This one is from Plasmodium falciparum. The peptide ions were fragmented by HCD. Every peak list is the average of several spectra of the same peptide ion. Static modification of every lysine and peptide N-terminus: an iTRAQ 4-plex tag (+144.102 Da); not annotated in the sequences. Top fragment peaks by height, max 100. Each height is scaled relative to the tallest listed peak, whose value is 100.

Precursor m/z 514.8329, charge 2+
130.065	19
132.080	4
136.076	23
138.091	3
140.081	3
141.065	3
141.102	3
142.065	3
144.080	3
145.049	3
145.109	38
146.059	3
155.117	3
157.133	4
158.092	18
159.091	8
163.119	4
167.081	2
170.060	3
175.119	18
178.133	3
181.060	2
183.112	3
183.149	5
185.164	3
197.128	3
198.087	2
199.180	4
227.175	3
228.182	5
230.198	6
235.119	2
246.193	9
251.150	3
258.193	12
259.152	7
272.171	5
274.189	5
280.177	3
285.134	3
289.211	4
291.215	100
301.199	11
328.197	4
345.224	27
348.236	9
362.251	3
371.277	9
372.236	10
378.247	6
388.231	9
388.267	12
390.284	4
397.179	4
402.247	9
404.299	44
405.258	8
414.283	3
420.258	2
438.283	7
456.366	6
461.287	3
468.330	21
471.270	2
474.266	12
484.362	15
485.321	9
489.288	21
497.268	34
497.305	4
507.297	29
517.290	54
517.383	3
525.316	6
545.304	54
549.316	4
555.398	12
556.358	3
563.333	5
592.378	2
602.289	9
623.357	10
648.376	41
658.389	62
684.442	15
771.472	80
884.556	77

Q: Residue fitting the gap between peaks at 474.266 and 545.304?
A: For a gap of 71.038, the match is alanine (A), with residue mass 71.037.

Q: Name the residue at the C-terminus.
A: Arginine, R.

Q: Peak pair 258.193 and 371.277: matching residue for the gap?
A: Gap 113.084: leucine or isoleucine (L/I), residue mass 113.084.

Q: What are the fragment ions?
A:
175.12 y1
345.22 y3
474.27 y4
545.30 y5
658.39 y6
771.47 y7
258.19 b1
371.28 b2
484.36 b3
555.40 b4
684.44 b5
158.09 y1-NH3
328.20 y3-NH3
230.20 a1
456.37 a3
145.11 tag ion

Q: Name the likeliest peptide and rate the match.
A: LLLAELGR [0.99]

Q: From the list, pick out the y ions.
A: y1, y3, y4, y5, y6 and y7.

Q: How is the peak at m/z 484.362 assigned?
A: The peak at m/z 484.362 is assigned to b3, which represents the first 3 residues (LLL), charge 1+.